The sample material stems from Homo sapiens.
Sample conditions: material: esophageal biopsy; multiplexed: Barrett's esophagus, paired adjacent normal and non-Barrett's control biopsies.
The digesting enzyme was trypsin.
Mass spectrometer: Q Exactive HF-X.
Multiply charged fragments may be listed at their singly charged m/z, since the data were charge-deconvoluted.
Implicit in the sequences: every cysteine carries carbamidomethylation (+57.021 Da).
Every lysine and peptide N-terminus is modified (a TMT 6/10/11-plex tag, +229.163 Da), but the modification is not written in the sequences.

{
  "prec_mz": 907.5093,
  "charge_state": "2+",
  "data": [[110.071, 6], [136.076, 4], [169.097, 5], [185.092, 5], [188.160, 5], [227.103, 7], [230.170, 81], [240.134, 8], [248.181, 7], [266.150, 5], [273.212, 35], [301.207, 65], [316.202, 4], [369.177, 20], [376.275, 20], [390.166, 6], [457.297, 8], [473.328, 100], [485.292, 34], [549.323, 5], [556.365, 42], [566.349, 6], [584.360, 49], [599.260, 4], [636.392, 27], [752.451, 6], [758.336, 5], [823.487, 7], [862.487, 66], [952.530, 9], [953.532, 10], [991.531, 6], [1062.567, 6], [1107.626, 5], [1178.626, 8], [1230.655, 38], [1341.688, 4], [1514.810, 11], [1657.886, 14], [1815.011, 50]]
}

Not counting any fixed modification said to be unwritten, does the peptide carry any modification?
No, there is none to report.

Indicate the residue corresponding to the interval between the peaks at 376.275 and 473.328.
A residue mass of 97.053, that of proline (P), matches the observed gap of 97.053.

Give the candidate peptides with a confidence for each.
* APSVPAAEPEYPK, 0.99

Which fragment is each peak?
376.275 -> y1 | 473.328 -> y2 | 636.392 -> y3 | 862.487 -> y5 | 991.531 -> y6 | 1062.567 -> y7 | 1230.655 -> y9 | 301.207 -> b1 | 485.292 -> b3 | 584.360 -> b4 | 752.451 -> b6 | 823.487 -> b7 | 952.530 -> b8 | 1178.626 -> b10 | 1341.688 -> b11 | 566.349 -> b4-H2O | 273.212 -> a1 | 457.297 -> a3 | 556.365 -> a4 | 169.097 -> int(PA) | 185.092 -> int(PS) | 227.103 -> int(EP) | 240.134 -> int(PAA) | 369.177 -> int(PAAE) | 390.166 -> int(PEY) | 136.076 -> immonium Y | 230.170 -> whole tag | 953.532 -> b8 isotope

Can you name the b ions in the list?
b1, b3, b4, b6, b7, b8, b10 and b11.

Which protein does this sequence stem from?
Adenylate kinase 2, mitochondrial (AK2, P54819), residues 2 to 14.

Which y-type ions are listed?
y1, y2, y3, y5, y6, y7 and y9.